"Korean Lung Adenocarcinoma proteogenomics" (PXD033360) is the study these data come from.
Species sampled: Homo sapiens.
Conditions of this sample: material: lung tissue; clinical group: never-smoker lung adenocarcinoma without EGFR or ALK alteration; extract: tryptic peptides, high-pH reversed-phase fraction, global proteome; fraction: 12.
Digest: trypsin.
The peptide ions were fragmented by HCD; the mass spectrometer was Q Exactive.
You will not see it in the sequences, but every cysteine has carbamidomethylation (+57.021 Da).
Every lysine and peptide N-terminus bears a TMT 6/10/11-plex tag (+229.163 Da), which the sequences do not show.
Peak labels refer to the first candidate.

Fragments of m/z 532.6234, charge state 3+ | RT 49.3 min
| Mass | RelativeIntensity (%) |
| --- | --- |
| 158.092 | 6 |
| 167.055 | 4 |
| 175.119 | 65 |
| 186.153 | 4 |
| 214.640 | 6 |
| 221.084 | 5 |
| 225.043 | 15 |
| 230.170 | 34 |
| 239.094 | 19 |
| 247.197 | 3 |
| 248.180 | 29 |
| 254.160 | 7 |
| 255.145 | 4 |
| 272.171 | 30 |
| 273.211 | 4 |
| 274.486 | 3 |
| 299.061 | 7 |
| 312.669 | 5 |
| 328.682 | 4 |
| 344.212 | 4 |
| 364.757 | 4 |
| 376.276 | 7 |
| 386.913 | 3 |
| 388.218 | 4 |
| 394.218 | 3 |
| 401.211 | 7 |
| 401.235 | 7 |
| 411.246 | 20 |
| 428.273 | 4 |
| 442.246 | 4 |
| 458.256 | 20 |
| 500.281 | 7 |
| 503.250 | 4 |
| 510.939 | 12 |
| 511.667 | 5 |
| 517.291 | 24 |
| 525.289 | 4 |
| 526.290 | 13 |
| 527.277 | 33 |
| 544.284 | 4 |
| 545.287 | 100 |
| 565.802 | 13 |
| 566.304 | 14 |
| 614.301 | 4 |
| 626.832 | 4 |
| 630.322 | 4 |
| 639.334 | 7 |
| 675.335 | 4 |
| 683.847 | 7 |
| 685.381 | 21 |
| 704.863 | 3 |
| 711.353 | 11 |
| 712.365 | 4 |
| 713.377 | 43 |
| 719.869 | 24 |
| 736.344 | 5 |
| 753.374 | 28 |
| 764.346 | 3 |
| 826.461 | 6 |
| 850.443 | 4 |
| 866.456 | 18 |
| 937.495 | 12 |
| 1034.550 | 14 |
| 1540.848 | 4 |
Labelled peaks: 158.092 (y1-NH3), 175.119 (y1), 214.640 (y3^2+), 230.170 (cleaved tag), 254.160 (int(PR)), 328.682 (y5^2+), 344.212 (b1), 401.235 (b2), 411.246 (y3-NH3), 428.273 (y3), 442.246 (y7^2+), 458.256 (b3), 517.291 (a4), 525.289 (y4-NH3), 526.290 (y9^2+), 527.277 (b4-H2O), 545.287 (b4), 626.832 (y12^2+), 639.334 (y5-NH3), 685.381 (a6), 713.377 (b6), 753.374 (y6-NH3), 826.461 (b7), 866.456 (y7-NH3), 937.495 (y8-NH3), 1034.550 (y9-NH3)
Match: NGGSPALNNNPRR (99%)
Modifications: only the fixed ones | Molecular formula: C62[13C]4H111N24[15N]O21 | Theoretical neutral mass: 1594.8491 Da | Mass error: -0.5 ppm | Explained intensity: 63% | Backbone bonds with an ion: 9 of 12 | From protein: Phospholipid phosphatase 3 (PLPP3, O14495) | Measured neutral mass: 1594.848 Da | Order not shown by the fragments: P5-A6, P11-R12